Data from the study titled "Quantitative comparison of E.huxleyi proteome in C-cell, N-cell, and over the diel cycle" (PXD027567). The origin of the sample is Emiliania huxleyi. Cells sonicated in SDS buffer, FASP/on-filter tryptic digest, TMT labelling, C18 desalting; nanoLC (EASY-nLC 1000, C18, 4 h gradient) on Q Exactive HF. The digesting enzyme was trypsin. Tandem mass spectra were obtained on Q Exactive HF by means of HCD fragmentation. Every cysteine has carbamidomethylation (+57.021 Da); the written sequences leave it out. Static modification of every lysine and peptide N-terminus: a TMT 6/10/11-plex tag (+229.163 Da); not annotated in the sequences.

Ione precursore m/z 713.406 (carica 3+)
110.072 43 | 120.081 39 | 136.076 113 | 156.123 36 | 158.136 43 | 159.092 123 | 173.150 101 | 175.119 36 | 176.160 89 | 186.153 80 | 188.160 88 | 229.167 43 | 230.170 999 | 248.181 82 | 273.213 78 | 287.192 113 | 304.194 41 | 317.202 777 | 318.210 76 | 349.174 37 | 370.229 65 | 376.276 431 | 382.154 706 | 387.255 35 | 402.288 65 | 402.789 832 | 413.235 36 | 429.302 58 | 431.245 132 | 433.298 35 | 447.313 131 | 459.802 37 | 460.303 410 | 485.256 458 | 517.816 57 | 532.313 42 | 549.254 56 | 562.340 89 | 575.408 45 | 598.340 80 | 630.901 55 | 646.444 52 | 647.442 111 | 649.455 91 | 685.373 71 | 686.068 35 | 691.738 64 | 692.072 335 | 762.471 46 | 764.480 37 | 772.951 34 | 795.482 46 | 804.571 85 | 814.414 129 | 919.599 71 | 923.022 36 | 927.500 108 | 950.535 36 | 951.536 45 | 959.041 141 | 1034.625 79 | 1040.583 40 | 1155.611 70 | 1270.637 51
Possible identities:
1) GM[+15.9949]DISELIDDAKK [probable]
2) GM[+15.9949]DISELIDDKAK [unlikely]
The order of two neighbouring residues is in doubt.
Modified residues: oxidation on M2; Calculated monoisotopic mass: 2137.1909 Da; Matched intensity: 53%; Backbone bonds with an ion: 7 of 12; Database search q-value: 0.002; Measured neutral mass: 2137.196 Da; Specificity: one end was not made by the enzyme; Stretches of unproven order: M2-D3, I4-E6, A11-K12
Fragment ions (best match):
110.072 43 [?] | 120.081 39 [?] | 136.076 113 [?] | 156.123 36 [?] | 158.136 43 [?] | 159.092 123 [?] | 173.150 101 [?] | 175.119 36 [?] | 176.160 89 [?] | 186.153 80 [?] | 188.160 88 [?] | 229.167 43 [?] | 230.170 999 [intact tag] | 248.181 82 [?] | 273.213 78 [?] | 287.192 113 [b1] | 304.194 41 [?] | 317.202 777 [?] | 318.210 76 [?] | 349.174 37 [?] | 370.229 65 [b2-64] | 376.276 431 [y1] | 382.154 706 [?] | 387.255 35 [?] | 402.288 65 [?] | 402.789 832 [y3^2] | 413.235 36 [?] | 429.302 58 [?] | 431.245 132 [?] | 433.298 35 [?] | 447.313 131 [?] | 459.802 37 [?] | 460.303 410 [y4^2] | 485.256 458 [b3-64] | 517.816 57 [y5^2] | 532.313 42 [?] | 549.254 56 [b3] | 562.340 89 [?] | 575.408 45 [?] | 598.340 80 [b4-64] | 630.901 55 [y7^2] | 646.444 52 [?] | 647.442 111 [?] | 649.455 91 [?] | 685.373 71 [b5-64] | 686.068 35 [?] | 691.738 64 [?] | 692.072 335 [p-64^3] | 762.471 46 [?] | 764.480 37 [?] | 772.951 34 [?] | 795.482 46 [y10^2] | 804.571 85 [y3] | 814.414 129 [b6-64] | 919.599 71 [y4] | 923.022 36 [?] | 927.500 108 [b7-64] | 950.535 36 [?] | 951.536 45 [?] | 959.041 141 [?] | 1034.625 79 [y5] | 1040.583 40 [b8-64] | 1155.611 70 [b9-64] | 1270.637 51 [b10-64]